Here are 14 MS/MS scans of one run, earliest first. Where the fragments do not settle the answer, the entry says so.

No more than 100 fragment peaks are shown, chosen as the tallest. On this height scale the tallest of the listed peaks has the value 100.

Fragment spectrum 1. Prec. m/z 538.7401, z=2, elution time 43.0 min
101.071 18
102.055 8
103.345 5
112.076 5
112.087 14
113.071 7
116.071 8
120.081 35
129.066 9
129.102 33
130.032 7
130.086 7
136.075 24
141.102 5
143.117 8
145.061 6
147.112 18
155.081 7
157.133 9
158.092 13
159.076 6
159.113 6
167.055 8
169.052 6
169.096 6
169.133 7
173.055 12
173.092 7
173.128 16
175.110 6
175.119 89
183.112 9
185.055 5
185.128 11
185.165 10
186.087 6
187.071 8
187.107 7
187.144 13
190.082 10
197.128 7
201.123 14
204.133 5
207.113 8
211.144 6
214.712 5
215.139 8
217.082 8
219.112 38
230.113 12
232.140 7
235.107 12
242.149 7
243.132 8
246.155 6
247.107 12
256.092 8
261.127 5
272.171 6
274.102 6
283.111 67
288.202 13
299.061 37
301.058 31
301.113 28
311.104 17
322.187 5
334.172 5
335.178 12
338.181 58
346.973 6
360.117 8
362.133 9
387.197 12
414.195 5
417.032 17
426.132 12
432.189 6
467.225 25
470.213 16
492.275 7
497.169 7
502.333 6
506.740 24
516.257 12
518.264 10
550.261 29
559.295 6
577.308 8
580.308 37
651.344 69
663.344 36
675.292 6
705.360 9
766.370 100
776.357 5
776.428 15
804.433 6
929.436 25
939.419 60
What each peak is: {"imm(E)": 102.055, "imm(R-NH3)": 112.087, "imm(F)": 120.081, "imm(Y)": 136.075, "y1-NH3": 158.092, "y1": 175.119, "a2": 283.111, "b2": 311.104, "y2": 338.181, "b3": 426.132, "y3": 467.225, "b4": 497.169, "y4": 580.308, "y5": 651.344, "y6": 766.370}
Match: M(diox)FDAIEYR, probability 90%
Molecular formula: C47H69N11O16S; Mass error: +1.1 ppm; Matched intensity: 37%; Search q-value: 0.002; Neutral mass: 1075.466 Da

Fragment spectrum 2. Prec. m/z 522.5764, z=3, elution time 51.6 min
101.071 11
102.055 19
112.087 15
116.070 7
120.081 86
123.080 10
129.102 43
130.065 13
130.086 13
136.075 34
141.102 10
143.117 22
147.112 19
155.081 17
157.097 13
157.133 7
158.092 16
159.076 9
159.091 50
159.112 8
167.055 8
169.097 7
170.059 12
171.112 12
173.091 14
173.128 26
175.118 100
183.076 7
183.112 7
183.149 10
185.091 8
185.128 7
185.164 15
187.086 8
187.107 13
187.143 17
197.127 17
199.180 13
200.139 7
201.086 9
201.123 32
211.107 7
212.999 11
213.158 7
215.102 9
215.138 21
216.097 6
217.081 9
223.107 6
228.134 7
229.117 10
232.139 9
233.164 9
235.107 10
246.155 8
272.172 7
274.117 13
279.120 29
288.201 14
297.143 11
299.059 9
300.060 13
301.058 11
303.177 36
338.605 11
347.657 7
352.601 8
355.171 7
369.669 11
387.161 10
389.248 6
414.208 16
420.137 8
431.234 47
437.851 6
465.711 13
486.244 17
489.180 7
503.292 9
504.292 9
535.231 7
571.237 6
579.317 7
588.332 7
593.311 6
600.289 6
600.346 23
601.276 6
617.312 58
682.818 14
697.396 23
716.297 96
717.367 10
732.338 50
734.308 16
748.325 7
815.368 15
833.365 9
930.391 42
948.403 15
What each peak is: {"imm(Q)": 101.071, "a1": 102.055, "imm(R-NH3)": 112.087, "imm(F)": 120.081, "y1-NH3": 158.092, "imm(W)": 159.091, "a2": 173.091, "y1": 175.118, "b2-H2O": 183.076, "int(DV-CO)": 187.107, "b2": 201.086, "int(DV)": 215.102, "y2": 303.177, "int(RDD)": 387.161, "y3-NH3": 414.208, "y3": 431.234, "b4-H2O": 486.244, "y4-NH3": 600.289, "b5-H2O": 601.276, "y4": 617.312, "y10^2": 682.818, "b6-H2O": 716.297, "y5": 732.338, "b6": 734.308, "b7-H2O": 815.368, "b8-H2O": 930.391, "b8": 948.403}
Match: EAFRDDVDWQQR picked at isotope +1, probability 99%
Molecular formula: C67H97N21O23; Matched intensity: 48%; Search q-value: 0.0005; Neutral mass: 1564.707 Da (M+1 peak)

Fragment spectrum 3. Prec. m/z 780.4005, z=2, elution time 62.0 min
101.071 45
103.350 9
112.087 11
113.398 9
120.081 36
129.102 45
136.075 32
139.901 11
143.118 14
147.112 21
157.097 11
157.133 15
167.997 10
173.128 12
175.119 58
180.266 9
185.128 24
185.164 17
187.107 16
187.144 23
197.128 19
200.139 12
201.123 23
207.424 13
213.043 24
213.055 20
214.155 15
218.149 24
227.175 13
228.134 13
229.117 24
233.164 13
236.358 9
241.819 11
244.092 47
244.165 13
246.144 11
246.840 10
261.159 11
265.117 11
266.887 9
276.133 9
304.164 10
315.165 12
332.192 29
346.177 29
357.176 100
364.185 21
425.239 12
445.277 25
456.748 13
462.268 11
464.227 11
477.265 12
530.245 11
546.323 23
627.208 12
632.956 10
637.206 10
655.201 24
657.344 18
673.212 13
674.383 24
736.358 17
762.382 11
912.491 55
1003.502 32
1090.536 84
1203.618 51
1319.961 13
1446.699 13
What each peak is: {"imm(Q)": 101.071, "y1-H2O": 129.102, "y1": 147.112, "y2-H2O": 200.139, "a2": 201.123, "y2": 218.149, "b2": 229.117, "y3-NH3": 315.165, "y3": 332.192, "b3": 357.176, "y4": 445.277, "y5": 546.323, "y6": 674.383, "y9": 1003.502, "y10": 1090.536, "y11": 1203.618, "y13": 1446.699}
Match: IDQLSS(fo)DVQTLNAK, probability 85%
Molecular formula: C65H110N18O26; Mass error: +1.7 ppm; Matched intensity: 40%; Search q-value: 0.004; Neutral mass: 1558.786 Da

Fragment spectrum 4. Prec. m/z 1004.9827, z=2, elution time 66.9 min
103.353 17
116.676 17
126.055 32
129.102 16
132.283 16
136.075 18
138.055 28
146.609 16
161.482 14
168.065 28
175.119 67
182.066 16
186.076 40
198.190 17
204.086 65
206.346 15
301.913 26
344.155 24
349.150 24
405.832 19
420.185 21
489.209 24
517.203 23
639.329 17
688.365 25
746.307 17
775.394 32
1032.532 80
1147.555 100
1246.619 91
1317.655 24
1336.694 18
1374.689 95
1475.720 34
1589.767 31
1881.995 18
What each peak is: {"imm(Y)": 136.075, "y1": 175.119, "int(GANT)": 344.155, "b4": 349.150, "b5": 420.185, "b6-NH3": 517.203, "y6": 688.365, "b9-NH3": 746.307, "y7": 775.394, "y10": 1032.532, "y11": 1147.555, "y12": 1246.619, "y13": 1317.655, "y14": 1374.689, "y15": 1475.720, "y16": 1589.767}
Match: AGYGANTGAVDGSLSEEAALR, probability 99%
Molecular formula: C83H133N25O33; Mass error: +0.5 ppm; Matched intensity: 61%; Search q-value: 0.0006; Neutral mass: 2007.951 Da

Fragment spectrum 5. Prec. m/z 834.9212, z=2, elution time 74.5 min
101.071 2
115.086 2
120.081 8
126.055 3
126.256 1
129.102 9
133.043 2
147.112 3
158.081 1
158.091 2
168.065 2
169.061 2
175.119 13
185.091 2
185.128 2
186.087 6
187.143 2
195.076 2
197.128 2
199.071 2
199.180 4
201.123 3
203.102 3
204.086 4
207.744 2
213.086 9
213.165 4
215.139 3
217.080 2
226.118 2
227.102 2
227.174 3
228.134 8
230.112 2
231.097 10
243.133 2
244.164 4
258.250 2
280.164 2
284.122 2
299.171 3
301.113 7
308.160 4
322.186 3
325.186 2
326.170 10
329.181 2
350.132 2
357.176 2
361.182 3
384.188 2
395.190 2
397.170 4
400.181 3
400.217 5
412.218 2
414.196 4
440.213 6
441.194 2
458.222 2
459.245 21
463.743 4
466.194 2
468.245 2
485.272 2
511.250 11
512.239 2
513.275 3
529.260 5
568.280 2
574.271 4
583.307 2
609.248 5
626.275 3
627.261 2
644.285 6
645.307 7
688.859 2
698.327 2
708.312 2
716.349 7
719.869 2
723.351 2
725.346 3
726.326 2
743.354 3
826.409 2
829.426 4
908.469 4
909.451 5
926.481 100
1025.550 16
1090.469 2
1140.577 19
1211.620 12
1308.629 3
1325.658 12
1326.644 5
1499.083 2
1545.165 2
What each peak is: {"imm(F)": 120.081, "y1-NH3": 158.091, "y1": 175.119, "int(LA)": 185.128, "int(NA)": 186.087, "int(TL-CO)": 187.143, "int(VP)": 197.128, "a2": 203.102, "b2-H2O": 213.086, "int(TL)": 215.139, "int(LN)": 228.134, "b2": 231.097, "int(LNA)": 299.171, "int(NAD)": 301.113, "y2": 322.186, "b3-H2O": 326.170, "int(TLN)": 329.181, "int(NADV)": 400.181, "int(TLNA)": 400.217, "int(LNAD)": 414.196, "b4-H2O": 440.213, "b4-NH3": 441.194, "b4": 458.222, "y3": 459.245, "y8^2": 463.743, "int(PLAAD)": 468.245, "b5-H2O": 511.250, "b5-NH3": 512.239, "y9^2": 513.275, "b5": 529.260, "y4": 574.271, "b6-H2O": 626.275, "b6-NH3": 627.261, "b6": 644.285, "y5": 645.307, "y6-H2O": 698.327, "y6": 716.349, "y13^2": 719.869, "b7-H2O": 725.346, "b7-NH3": 726.326, "b7": 743.354, "p-NH3^2": 826.409, "y7": 829.426, "y8-H2O": 908.469, "y8-NH3": 909.451, "y8": 926.481, "y9": 1025.550, "y10": 1140.577, "y11": 1211.620, "y12-NH3": 1308.629, "y12": 1325.658}
Match: ETLNADVPLAADHFR, probability 75%
Neutral mass: 1667.828 Da

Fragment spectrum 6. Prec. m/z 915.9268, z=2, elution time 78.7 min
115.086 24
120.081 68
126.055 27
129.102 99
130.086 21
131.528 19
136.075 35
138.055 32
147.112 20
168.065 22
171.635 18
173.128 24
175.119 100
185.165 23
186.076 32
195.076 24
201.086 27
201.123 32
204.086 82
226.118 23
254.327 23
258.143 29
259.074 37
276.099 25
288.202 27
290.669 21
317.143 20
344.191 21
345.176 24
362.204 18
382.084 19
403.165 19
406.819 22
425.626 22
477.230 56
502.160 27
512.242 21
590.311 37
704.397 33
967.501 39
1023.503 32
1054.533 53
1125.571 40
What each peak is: {"y1-H2O": 129.102, "y1-NH3": 130.086, "imm(Y)": 136.075, "y1": 147.112, "b2-NH3": 259.074, "b2": 276.099, "y3-H2O": 344.191, "y3-NH3": 345.176, "y3": 362.204, "y4": 477.230, "b5-NH3": 502.160, "y5": 590.311, "y8": 967.501, "y9": 1054.533, "y10": 1125.571}
Match: QM(ox)EGGWASTYLIDQSK picked at isotope +1, probability 99%
Molecular formula: C79H120N20O28S; Matched intensity: 39%; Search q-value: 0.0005; Neutral mass: 1829.839 Da (M+1 peak)

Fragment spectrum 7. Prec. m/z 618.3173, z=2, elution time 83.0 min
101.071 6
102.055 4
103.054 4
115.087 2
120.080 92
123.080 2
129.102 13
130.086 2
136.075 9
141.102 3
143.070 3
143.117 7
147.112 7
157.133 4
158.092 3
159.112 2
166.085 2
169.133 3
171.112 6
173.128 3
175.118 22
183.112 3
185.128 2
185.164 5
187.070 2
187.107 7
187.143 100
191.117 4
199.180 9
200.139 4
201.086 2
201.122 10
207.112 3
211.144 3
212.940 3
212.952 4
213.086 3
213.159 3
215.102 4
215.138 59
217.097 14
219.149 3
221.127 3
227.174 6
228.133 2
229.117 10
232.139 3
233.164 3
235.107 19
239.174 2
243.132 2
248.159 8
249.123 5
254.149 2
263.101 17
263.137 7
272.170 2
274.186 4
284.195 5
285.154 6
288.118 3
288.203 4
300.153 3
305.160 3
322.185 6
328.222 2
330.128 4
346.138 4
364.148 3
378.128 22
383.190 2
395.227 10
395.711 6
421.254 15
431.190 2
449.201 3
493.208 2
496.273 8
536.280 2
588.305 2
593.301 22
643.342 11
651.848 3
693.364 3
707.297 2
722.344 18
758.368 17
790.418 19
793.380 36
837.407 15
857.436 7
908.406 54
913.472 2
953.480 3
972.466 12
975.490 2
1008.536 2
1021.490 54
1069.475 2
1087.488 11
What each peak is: {"imm(E)": 102.055, "imm(F)": 120.080, "y1-NH3": 158.092, "y1": 175.118, "int(DA)": 187.070, "int(DV-CO)": 187.107, "a2": 187.143, "int(LL-CO)": 199.180, "int(AE)": 201.086, "int(LD-CO)": 201.122, "int(DV)": 215.102, "b2": 215.138, "int(LL)": 227.174, "int(LD)": 229.117, "int(LDA)": 300.153, "y2-NH3": 305.160, "y2": 322.185, "b3": 328.222, "y3": 421.254, "b5-H2O": 496.273, "y4": 536.280, "y5": 593.301, "y6": 722.344, "y7": 793.380, "y8": 908.406, "y9": 1021.490}
Match: TLLDAEGDVFR, probability 75%
Neutral mass: 1234.620 Da

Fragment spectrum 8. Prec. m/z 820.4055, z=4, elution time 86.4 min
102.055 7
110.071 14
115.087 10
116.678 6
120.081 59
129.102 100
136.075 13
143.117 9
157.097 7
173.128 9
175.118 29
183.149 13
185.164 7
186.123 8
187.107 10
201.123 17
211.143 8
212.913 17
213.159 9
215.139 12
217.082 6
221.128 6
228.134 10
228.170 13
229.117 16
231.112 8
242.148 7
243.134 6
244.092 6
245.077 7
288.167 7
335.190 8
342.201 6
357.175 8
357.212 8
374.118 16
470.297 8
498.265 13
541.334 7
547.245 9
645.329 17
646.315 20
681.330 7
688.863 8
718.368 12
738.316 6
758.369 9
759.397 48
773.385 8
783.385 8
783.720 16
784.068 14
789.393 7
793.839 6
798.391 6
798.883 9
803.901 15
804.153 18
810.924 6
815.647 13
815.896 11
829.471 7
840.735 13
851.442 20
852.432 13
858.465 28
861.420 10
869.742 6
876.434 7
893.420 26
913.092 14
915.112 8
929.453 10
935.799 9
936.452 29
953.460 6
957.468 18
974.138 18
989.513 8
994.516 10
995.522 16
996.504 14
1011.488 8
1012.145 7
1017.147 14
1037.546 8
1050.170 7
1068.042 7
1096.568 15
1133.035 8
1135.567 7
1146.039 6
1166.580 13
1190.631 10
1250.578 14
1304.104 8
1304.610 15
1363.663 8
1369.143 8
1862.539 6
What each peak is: {"imm(E)": 102.055, "imm(H)": 110.071, "imm(F)": 120.081, "y1": 175.118, "int(VL-CO)": 185.164, "int(KG)": 186.123, "int(VE-CO)": 201.123, "b2-NH3": 211.143, "int(VL)": 213.159, "int(LT)": 215.139, "int(ES)": 217.082, "b2": 228.170, "int(VE)": 229.117, "int(EI)": 243.134, "int(DQ)": 244.092, "int(VEI)": 342.201, "b3": 357.212, "b4": 470.297, "y8^2": 498.265, "b5": 541.334, "y4": 547.245, "y5": 646.315, "y6": 759.397, "y20^3": 783.385, "y20^3 iso1": 783.720, "y13-H2O^2": 798.391, "y13-NH3^2": 798.883, "p-CH4SO^4": 803.901, "p-CH4SO^4 iso1": 804.153, "p-NH3^4": 815.647, "p-NH3^4 iso1": 815.896, "y22^3": 840.735, "y7": 858.465, "y15-CH4SO^2": 861.420, "y23^3": 869.742, "y15^2": 893.420, "b9": 929.453, "y16^2": 957.468, "y26^3": 974.138, "y8": 995.522, "y27^3": 1017.147, "y28^3": 1050.170, "y9": 1096.568, "b21-NH3^2": 1133.035, "b12": 1250.578, "y23^2": 1304.104, "y23^2 iso1": 1304.610, "b13": 1363.663}
Match: KVEIAESGDSSFIKGDQM(ox)ELTHVLVENER picked at isotope +2, probability 98%
Molecular formula: C139H226N38O51S; Matched intensity: 53%; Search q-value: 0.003; Neutral mass: 3277.593 Da (M+2 peak)

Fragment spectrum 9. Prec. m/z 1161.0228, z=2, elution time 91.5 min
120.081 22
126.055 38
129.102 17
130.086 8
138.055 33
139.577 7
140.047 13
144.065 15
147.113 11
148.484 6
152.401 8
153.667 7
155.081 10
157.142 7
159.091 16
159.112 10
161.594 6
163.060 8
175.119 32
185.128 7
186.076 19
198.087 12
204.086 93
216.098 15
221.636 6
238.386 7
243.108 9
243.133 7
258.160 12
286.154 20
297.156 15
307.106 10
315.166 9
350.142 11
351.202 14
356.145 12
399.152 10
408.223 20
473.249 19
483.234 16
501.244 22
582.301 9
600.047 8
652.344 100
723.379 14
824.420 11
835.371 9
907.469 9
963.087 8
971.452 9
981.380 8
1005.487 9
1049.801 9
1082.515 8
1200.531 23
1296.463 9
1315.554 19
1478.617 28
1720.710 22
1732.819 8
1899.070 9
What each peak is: {"imm(F)": 120.081, "y1-H2O": 129.102, "y1-NH3": 130.086, "y1": 147.113, "imm(W)": 159.091, "b3-H2O": 198.087, "b3": 216.098, "int(NQ)": 243.108, "int(VW-CO)": 258.160, "int(VW)": 286.154, "b4-H2O": 297.156, "b4": 315.166, "y3": 351.202, "y4": 408.223, "a5": 473.249, "b5-H2O": 483.234, "b5": 501.244, "b6-H2O": 582.301, "y6": 652.344, "y7": 723.379, "y8": 824.420, "y9-CH4SO": 907.469, "y9": 971.452, "b9": 1005.487, "y12": 1200.531, "y13": 1315.554, "y14": 1478.617, "y16": 1720.710}
Match: AGSVWVNQYDGGDM(ox)TAPFGGFK picked at isotope +1, probability 99%
Molecular formula: C104H146N26O33S; Matched intensity: 52%; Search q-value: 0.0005; Neutral mass: 2320.031 Da (M+1 peak)

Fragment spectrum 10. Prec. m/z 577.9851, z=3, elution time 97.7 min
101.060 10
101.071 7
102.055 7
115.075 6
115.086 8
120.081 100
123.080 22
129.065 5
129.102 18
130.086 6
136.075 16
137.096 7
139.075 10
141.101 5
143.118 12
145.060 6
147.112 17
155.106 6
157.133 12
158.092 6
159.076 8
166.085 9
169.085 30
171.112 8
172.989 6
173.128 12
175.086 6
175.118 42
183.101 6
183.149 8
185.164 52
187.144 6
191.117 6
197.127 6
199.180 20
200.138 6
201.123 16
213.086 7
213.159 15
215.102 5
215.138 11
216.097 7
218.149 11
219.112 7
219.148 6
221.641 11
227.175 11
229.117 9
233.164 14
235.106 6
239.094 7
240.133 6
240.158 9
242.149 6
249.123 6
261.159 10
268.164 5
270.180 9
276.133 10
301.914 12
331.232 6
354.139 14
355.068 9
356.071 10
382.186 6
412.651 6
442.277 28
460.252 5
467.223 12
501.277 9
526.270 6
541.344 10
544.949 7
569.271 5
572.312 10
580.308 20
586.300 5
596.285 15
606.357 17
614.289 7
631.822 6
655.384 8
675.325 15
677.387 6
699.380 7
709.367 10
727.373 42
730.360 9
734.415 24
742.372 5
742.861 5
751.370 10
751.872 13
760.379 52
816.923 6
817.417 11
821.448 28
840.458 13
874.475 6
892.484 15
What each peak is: {"imm(Q)": 101.071, "imm(F)": 120.081, "y1-H2O": 129.102, "y1-NH3": 130.086, "y1": 147.112, "y2-H2O": 200.138, "y2-NH3": 201.123, "int(ASG)": 216.097, "y2": 218.149, "int(GAF)": 276.133, "y3": 331.232, "b3": 354.139, "int(AFQI)": 460.252, "b4": 467.223, "p-NH3^3": 572.312, "b5": 580.308, "y5": 606.357, "a6": 699.380, "b6-H2O": 709.367, "b6": 727.373, "y7": 734.415, "y8": 821.448, "b7": 840.458, "y9-H2O": 874.475, "y9": 892.484}
Match: TDHILFIASGAFQIAK, probability 99%
Molecular formula: C81H126N20O22; Mass error: -1.2 ppm; Matched intensity: 35%; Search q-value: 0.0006; Neutral mass: 1730.933 Da

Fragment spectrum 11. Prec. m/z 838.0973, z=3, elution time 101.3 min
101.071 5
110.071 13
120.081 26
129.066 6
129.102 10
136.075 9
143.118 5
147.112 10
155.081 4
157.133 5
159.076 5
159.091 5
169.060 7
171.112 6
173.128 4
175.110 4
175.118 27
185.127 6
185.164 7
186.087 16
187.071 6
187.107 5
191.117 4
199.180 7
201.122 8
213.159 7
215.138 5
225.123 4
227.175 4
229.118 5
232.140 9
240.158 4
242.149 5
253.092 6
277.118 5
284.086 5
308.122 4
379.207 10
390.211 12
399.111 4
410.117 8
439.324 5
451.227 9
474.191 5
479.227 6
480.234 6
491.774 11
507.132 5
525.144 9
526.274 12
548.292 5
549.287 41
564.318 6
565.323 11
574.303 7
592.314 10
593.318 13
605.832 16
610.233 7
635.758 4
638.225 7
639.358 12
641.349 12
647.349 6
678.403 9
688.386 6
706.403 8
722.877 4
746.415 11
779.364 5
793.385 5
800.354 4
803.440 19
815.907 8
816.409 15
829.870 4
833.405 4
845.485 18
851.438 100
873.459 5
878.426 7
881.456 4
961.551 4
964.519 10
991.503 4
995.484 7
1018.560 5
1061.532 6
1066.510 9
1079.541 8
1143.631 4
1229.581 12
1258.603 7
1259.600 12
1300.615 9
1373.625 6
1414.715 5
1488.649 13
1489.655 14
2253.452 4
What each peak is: {"imm(H)": 110.071, "y1-H2O": 129.102, "imm(Y)": 136.075, "y1": 147.112, "imm(W)": 159.091, "y3": 390.211, "int(VVHD)": 451.227, "b8^2": 491.774, "b9^2": 549.287, "b10^2": 605.832, "b11^2": 641.349, "b5": 647.349, "b12^2": 722.877, "b6": 746.415, "b14^2": 815.907, "b14^2 iso1": 816.409, "y14^2": 833.405, "b7": 845.485, "y8": 995.484, "y9": 1066.510, "y10": 1229.581, "y11": 1300.615}
Match: RYDVLVVHDLAYADIVYDGWK picked at isotope +2, probability 99%
Molecular formula: C118H172N28O33; Matched intensity: 27%; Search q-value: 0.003; Neutral mass: 2511.270 Da (M+2 peak)

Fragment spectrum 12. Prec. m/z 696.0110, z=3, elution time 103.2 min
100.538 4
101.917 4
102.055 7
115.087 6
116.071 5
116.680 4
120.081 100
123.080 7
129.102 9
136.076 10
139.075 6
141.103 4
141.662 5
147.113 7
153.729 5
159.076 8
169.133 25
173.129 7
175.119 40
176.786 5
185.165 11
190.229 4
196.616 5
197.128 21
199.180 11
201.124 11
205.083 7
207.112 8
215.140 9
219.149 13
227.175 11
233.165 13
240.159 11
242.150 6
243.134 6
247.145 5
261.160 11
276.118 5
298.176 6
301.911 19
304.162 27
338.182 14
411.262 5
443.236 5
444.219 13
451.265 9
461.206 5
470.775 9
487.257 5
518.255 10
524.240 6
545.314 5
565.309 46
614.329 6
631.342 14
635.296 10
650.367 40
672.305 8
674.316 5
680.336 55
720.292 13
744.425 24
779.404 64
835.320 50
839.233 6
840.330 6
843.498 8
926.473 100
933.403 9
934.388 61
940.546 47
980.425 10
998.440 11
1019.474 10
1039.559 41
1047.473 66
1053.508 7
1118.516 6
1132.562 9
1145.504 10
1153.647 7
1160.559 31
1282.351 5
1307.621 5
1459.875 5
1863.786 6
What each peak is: {"imm(E)": 102.055, "imm(F)": 120.081, "imm(Y)": 136.076, "y1": 175.119, "int(LL-CO)": 199.180, "int(FV-CO)": 219.149, "int(LL)": 227.175, "int(LF-CO)": 233.165, "int(FV)": 247.145, "int(LF)": 261.160, "y2": 338.182, "y3": 451.265, "b9^2": 524.240, "y4": 565.309, "y5": 680.336, "b6": 720.292, "y6": 779.404, "b7": 835.320, "y7": 926.473, "b8": 934.388, "a9": 1019.474, "y8": 1039.559, "b9": 1047.473, "a10": 1132.562, "b10": 1160.559, "b11": 1307.621}
Match: FRDEGN(deam)DVLLFVDNIYR, probability 95%
Molecular formula: C94H140N24O30; Mass error: -2.7 ppm; Matched intensity: 58%; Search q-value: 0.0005; Neutral mass: 2085.011 Da

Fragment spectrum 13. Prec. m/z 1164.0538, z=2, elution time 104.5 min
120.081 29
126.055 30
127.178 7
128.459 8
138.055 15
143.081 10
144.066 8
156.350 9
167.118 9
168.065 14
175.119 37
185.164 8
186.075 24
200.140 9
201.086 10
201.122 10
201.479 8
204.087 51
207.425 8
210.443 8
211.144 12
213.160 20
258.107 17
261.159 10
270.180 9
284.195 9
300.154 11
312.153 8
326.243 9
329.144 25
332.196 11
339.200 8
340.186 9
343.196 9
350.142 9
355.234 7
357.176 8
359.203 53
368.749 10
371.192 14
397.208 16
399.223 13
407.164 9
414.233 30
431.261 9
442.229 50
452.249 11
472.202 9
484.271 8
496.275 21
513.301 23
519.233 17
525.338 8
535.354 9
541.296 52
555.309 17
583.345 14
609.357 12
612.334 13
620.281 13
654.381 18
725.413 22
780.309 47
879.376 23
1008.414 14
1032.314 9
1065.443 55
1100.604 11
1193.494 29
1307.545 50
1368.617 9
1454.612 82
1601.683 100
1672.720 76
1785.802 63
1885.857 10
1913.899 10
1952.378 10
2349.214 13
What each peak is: {"imm(F)": 120.081, "b2": 143.081, "y1": 175.119, "int(LV-CO)": 185.164, "int(AE)": 201.086, "int(LV)": 213.160, "int(AEG)": 258.107, "int(GLV)": 270.180, "int(VLA)": 284.195, "int(EGL)": 300.154, "int(LVL)": 326.243, "b4": 329.144, "int(LAF)": 332.196, "y3": 359.203, "int(AEGL)": 371.192, "int(EGLV)": 399.223, "a5": 414.233, "int(VLAF)": 431.261, "b5": 442.229, "a6": 513.301, "y4": 519.233, "b6": 541.296, "y5": 620.281, "b7": 654.381, "b8": 725.413, "y6": 780.309, "y7": 879.376, "y8": 1008.414, "y9": 1065.443, "y10": 1193.494, "y11": 1307.545, "y12": 1454.612, "y13": 1601.683, "y14": 1672.720, "y15": 1785.802}
Match: AAEGLVLAFFNQGEVC(cam)TC(cam)PSR picked at isotope +1, probability 99%
Molecular formula: C100H156N28O32S2; Matched intensity: 67%; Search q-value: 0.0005; Neutral mass: 2326.093 Da (M+1 peak)

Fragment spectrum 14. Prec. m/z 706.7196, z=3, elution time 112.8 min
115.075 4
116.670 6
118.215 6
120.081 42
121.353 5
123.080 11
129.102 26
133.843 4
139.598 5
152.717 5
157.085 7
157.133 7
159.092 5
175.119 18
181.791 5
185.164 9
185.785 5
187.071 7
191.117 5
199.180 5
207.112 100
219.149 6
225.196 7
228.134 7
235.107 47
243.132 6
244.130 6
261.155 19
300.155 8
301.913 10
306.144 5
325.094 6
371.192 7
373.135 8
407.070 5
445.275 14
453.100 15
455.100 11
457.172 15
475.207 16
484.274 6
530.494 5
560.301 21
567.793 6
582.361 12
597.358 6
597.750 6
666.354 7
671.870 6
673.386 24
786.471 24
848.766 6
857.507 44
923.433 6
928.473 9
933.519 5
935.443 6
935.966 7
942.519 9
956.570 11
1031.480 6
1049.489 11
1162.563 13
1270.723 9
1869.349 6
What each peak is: {"imm(F)": 120.081, "y1-H2O": 129.102, "int(DA)": 187.071, "a2": 207.112, "int(NL)": 228.134, "b2": 235.107, "y2-NH3": 244.130, "y2": 261.155, "int(IDA)": 300.155, "y4": 445.275, "y5": 560.301, "y6": 673.386, "y7": 786.471, "y8": 857.507}
Match: SFDADKLQGNLAALIDALNK picked at isotope +1, probability 80%; else SFDADKLQGN(deam)LAALIDALNK, probability 5%
The 1 Da shift has two readings: isotope or deamidation.
Neutral mass: 2117.137 Da (M+1 peak)

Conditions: The proteins were cleaved with trypsin. The instrument in this experiment was Q Exactive HF.